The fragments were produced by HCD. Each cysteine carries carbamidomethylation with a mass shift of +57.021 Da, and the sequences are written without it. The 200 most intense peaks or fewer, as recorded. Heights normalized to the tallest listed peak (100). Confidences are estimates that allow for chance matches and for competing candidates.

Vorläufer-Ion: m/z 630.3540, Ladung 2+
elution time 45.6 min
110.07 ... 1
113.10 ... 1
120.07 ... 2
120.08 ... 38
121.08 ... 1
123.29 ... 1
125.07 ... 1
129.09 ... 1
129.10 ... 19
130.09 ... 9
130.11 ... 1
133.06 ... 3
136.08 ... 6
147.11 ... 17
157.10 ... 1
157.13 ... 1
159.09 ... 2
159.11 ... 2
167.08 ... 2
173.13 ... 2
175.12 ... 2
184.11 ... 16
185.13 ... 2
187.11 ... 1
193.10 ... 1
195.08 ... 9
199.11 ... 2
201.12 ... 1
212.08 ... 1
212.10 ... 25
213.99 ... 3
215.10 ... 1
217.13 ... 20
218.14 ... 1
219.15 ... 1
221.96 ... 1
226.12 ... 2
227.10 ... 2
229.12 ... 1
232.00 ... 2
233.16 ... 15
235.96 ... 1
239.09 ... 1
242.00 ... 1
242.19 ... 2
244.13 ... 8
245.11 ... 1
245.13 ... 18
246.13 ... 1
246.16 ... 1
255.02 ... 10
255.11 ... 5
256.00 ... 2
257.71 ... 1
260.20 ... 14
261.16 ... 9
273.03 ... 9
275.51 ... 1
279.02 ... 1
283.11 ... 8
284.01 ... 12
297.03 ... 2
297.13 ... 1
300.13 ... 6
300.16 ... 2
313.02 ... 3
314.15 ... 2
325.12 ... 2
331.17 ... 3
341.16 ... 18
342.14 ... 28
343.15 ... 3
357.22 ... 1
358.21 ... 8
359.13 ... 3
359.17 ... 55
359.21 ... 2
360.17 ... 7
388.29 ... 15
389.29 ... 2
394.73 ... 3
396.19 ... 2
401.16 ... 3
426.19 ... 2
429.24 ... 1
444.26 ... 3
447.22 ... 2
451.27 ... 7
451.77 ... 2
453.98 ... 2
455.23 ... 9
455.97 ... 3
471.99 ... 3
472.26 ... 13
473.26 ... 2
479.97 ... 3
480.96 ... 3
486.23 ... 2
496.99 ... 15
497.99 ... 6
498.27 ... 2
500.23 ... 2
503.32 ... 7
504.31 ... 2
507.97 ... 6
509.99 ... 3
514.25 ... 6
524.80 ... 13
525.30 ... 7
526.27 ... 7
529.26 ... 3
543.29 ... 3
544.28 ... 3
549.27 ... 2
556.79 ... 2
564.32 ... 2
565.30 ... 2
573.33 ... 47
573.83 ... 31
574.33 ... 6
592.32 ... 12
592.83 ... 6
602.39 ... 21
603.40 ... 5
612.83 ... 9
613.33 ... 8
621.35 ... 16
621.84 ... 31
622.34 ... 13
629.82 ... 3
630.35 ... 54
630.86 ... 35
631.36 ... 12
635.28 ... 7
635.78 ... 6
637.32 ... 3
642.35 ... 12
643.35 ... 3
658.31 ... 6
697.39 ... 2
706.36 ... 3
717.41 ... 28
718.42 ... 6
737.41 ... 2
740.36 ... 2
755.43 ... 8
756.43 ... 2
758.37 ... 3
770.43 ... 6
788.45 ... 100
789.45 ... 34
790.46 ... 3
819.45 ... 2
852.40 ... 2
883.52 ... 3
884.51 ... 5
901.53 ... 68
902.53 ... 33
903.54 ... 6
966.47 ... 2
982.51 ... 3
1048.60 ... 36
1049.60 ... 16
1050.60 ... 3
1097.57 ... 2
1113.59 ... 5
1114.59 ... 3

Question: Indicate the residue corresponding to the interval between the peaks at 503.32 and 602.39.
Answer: With a residue mass of 99.07, valine (V) matches the gap of 99.07.

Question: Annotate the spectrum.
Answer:
147.11 → y1 +K
260.20 → y2 +L
388.29 → y3 +K
503.32 → y4 +D
602.39 → y5 +V
717.41 → y6 +D
788.45 → y7 +A
394.73 → y7^2
901.53 → y8 +L
451.27 → y8^2
1048.60 → y9 +F
524.80 → y9^2
573.33 → y10^2 +P
212.10 → b2 +NP
359.17 → b3 +F
472.26 → b4 +L
543.29 → b5 +A
658.31 → b6 +D
1113.59 → b10
129.10 → y1-H2O
130.09 → y1-NH3
242.19 → y2-H2O
770.43 → y7-H2O
883.52 → y8-H2O
884.51 → y8-NH3
564.32 → y10-H2O^2
195.08 → b2-NH3
341.16 → b3-H2O
342.14 → b3-NH3
455.23 → b4-NH3
526.27 → b5-NH3
740.36 → b7-NH3
184.11 → a2
331.17 → a3
444.26 → a4
621.35 → p-H2O^2
621.84 → p-NH3^2
630.35 → p^2
157.13 → internal LA-CO
185.13 → internal LA
187.11 → internal DV-CO
215.10 → internal DV
217.13 → internal PF-CO
233.16 → internal FL-CO
244.13 → internal DK
245.13 → internal PF
261.16 → internal FL
358.21 → internal PFL
401.16 → internal ADVD
447.22 → internal FLAD
544.28 → internal PFLAD
643.35 → internal PFLADV
120.08 → immonium F
121.08 → immonium F M+1
130.11 → y1-H2O M+1
218.14 → internal PF-CO M+1
246.13 → internal PF M+1
343.15 → b3-NH3 M+1
359.21 → internal PFL M+1
360.17 → b3 M+1
389.29 → y3 M+1
451.77 → y8^2 M+1
473.26 → b4 M+1
525.30 → y9^2 M+1
573.83 → y10^2 M+1
574.33 → y10^2 M+2
630.86 → p^2 M+1
631.36 → p^2 M+2
718.42 → y6 M+1
789.45 → y7 M+1
790.46 → y7 M+2
902.53 → y8 M+1
903.54 → y8 M+2
1049.60 → y9 M+1
1050.60 → y9 M+2
1114.59 → b10 M+1

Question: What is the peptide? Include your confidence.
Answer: NPFLADVDKLK
Match confidence: 0.99

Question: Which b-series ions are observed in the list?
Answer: b2, b3, b4, b5, b6 and b10.

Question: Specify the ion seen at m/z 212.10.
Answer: The signal at m/z 212.10 corresponds to b2, namely the first 2 residues (NP), charge 1+.

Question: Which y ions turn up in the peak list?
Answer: y1, y2, y3, y4, y5, y6, y7, y8, y9 and y10.